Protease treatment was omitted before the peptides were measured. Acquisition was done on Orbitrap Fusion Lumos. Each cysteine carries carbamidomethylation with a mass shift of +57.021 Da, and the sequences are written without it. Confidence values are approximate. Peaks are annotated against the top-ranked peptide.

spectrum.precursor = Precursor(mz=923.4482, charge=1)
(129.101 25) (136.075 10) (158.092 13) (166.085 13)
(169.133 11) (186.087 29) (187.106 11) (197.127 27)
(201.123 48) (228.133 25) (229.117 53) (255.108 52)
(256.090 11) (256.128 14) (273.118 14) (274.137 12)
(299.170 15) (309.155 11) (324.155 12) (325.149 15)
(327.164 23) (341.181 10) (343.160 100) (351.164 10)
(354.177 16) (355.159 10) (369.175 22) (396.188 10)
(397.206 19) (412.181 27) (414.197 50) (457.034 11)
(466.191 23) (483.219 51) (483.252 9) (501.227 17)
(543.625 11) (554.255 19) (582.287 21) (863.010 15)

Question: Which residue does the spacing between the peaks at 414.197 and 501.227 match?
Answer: Between the peaks lies a gap of 87.030, matching serine (S), for which the residue mass is 87.032.

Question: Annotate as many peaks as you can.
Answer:
- y1 +F, 166.085
- y3 +SA, 324.155
- b2 +DL, 229.117
- b3 +N, 343.160
- b4 +A, 414.197
- b5 +S, 501.227
- b4-H2O, 396.188
- b5-H2O, 483.219
- b6-H2O, 582.287
- a2, 201.123
- internal NA-CO, 158.092
- internal NA, 186.087
- internal SV, 187.106
- internal LN, 228.133
- internal NAS-H2O, 255.108
- internal SVS-H2O, 256.128
- internal NAS, 273.118
- internal SVS, 274.137
- internal LNA, 299.170

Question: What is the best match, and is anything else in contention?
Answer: DLNASVSAF (prob. 99%)